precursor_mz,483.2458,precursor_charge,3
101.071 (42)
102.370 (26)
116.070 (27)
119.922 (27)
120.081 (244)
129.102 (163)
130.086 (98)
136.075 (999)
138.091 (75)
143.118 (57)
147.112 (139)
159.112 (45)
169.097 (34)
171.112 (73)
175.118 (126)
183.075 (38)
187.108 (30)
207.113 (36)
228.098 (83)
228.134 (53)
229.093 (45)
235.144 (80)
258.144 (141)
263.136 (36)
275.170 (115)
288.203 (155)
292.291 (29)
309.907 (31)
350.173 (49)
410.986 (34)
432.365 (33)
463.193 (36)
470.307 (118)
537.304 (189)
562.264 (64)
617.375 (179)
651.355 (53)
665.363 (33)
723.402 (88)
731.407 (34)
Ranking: {"VANNYYSVYVQK": "99%"}
Modifications: none; Intensity explained: 64%; Observed mass: 1446.716 Da
Peaks accounted for: 101.071 is imm(Q), 129.102 is y1-H2O, 130.086 is y1-NH3, 136.075 is imm(Y), 138.091 is y2++, 143.118 is a2, 147.112 is y1, 159.112 is internal SV-CO, 169.097 is internal SV-H2O, 171.112 is b2, 187.108 is internal SV, 228.134 is internal VQ, 229.093 is internal NN, 258.144 is y2-NH3, 275.170 is y2, 350.173 is internal YSV, 463.193 is internal ANNY, 537.304 is y4, 562.264 is b5, 723.402 is y6

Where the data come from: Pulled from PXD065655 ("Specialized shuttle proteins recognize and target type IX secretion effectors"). The sample material stems from Flavobacterium johnsoniae. The sample: strain: CJ1827 (streptomycin-resistant derivative of ATCC 17061); material: cell lysate; medium: Casitone Yeast Extract (CYE); extract: anti-GFP co-immunoprecipitation after DSSO cross-linking. The proteins underwent trypsin digestion. Mass spectrometer: Q Exactive Plus. Processing: isotope clusters collapsed and converted to charge 1; other peaks left as measured.